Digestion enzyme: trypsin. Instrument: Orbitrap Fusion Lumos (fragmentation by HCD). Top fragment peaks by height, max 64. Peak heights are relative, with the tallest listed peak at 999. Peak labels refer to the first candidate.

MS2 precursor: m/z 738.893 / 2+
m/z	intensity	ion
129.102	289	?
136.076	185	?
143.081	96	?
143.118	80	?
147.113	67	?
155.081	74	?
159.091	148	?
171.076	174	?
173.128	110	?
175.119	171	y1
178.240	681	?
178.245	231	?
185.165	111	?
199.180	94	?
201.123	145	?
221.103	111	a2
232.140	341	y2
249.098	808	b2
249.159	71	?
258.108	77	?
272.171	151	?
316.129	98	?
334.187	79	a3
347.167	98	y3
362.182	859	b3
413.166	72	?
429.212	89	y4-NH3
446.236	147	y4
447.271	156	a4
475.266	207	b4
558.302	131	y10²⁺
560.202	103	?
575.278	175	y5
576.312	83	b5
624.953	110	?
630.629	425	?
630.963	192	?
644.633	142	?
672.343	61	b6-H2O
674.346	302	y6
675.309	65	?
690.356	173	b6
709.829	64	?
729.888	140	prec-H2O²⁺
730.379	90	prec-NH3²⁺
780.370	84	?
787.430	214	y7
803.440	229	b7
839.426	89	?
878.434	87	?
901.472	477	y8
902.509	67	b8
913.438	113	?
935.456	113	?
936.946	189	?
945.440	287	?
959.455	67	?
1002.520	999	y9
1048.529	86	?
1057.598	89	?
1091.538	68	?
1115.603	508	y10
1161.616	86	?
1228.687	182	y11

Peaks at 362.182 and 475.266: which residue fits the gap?
gap=113.084; residue=leucine or isoleucine (L/I); residue mass=113.084

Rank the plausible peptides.
(pyro)-QHLLTNLVEVDGR [almost certain, 99%]

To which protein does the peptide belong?
sn-1-specific diacylglycerol lipase ABHD11 (ABHD11, Q8NFV4), residues 208 to 220.

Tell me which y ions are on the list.
y1, y2, y3, y4, y5, y6, y7, y8, y9, y10 and y11.